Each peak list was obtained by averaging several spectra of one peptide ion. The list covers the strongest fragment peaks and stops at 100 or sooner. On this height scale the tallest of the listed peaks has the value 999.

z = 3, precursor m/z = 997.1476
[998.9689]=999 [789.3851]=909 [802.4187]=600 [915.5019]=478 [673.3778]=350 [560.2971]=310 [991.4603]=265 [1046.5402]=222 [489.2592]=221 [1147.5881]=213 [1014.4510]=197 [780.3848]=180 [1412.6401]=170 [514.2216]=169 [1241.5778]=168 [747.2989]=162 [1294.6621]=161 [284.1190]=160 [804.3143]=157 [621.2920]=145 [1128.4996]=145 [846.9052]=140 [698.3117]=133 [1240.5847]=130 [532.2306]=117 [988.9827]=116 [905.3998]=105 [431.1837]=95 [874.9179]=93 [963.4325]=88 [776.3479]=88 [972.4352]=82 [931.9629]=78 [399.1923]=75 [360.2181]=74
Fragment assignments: y(3) 360.2181, y(4) 489.2592, y(5) 560.2971, y(6) 673.3778, y(7) 802.4187, y(8) 915.5019, y(9) 1046.5402, y(10) 1147.5881, y(11) 1294.6621, y(14)++ 789.3851, y(16)++ 874.9179, b(7) 747.2989, b(8) 804.3143, b(10) 1014.4510, b(11) 1128.4996, b(12) 1241.5778, b(14) 1412.6401, y(14)-H2O++ 780.3848, precursor-NH3+++ 991.4603, PGE internal 284.1190, NLGN internal 399.1923, PGEF internal 431.1837, PGEFT internal 532.2306
Sequence: LMN(deam)GN(deam)NTGPINLGNPGEFTMLELAENVK
Certainty: 0.45
Other contenders: LMN(deam)GNN(deam)TGPINLGNPGEFTMLELAENVK, 0.45; LMNGN(deam)N(deam)TGPINLGNPGEFTMLELAENVK, 0.10

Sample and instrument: Species sampled: Zea mays. Precursor fragmentation: CID.